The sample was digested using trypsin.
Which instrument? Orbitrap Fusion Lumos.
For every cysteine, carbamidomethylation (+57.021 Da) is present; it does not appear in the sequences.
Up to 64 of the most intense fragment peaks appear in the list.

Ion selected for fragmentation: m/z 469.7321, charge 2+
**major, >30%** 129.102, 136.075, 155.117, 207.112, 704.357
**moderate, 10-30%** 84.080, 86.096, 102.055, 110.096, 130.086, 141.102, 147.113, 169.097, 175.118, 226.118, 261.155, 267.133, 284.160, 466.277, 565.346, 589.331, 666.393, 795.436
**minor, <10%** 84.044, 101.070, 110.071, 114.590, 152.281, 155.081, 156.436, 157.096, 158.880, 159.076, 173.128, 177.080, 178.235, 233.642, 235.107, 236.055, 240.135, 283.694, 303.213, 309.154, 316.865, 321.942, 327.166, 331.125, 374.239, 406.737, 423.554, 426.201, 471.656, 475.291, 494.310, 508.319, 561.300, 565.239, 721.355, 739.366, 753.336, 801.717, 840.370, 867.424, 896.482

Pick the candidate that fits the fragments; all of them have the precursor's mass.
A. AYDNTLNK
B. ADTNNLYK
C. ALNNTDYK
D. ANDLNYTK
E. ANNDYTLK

The answer is A.

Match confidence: 0.99
Matched peaks: [(84.080, "K-NH3 immonium"), (86.096, "L/I immonium"), (129.102, "y1-H2O"), (130.086, "y1-NH3"), (136.075, "Y immonium"), (147.113, "y1"), (207.112, "a2"), (235.107, "b2"), (261.155, "y2"), (331.125, "int. DNT"), (374.239, "y3"), (475.291, "y4"), (589.331, "y5"), (704.357, "y6"), (867.424, "y7")]